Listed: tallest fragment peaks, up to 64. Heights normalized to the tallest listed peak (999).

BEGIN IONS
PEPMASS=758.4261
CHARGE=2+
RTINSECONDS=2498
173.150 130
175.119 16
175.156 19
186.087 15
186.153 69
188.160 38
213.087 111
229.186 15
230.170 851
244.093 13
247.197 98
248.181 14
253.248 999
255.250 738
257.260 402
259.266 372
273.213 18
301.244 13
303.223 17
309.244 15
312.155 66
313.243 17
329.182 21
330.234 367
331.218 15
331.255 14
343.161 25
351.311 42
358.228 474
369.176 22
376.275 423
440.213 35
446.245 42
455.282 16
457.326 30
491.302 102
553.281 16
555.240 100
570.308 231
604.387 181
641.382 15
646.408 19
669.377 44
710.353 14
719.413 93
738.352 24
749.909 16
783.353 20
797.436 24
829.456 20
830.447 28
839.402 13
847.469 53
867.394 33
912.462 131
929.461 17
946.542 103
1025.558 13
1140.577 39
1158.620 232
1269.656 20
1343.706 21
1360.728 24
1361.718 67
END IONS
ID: [+229.1629]-QPDVQDIDK[+229.1629] (high)
Chemical formula: C60[13C]8H112N14[15N]2O22; Bonds covered: 8 of 8; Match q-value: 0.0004; Order not shown by the fragments: none
Fragment matches: 230.170 = cleaved tag; 312.155 = int(PDV); 330.234 = a1; 343.161 = int(DVQ); 358.228 = b1; 376.275 = y1; 440.213 = int(PDVQ); 455.282 = b2; 491.302 = y2; 553.281 = b3-NH3; 555.240 = int(PDVQD); 570.308 = b3; 604.387 = y3; 641.382 = a4; 669.377 = b4; 719.413 = y4; 749.909 = p-NH3^2; 797.436 = b5; 829.456 = y5-H2O; 830.447 = y5-NH3; 847.469 = y5; 912.462 = b6; 946.542 = y6; 1140.577 = b8; 1158.620 = y8

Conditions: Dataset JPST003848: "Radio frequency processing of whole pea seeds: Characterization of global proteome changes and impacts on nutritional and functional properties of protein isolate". The specimen is from Lathyrus oleraceus subsp. oleraceus. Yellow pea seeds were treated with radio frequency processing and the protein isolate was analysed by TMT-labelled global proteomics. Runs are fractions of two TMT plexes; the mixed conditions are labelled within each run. Sample conditions: material: seed protein isolate. The digest was prepared with trypsin. The data come from Q Exactive.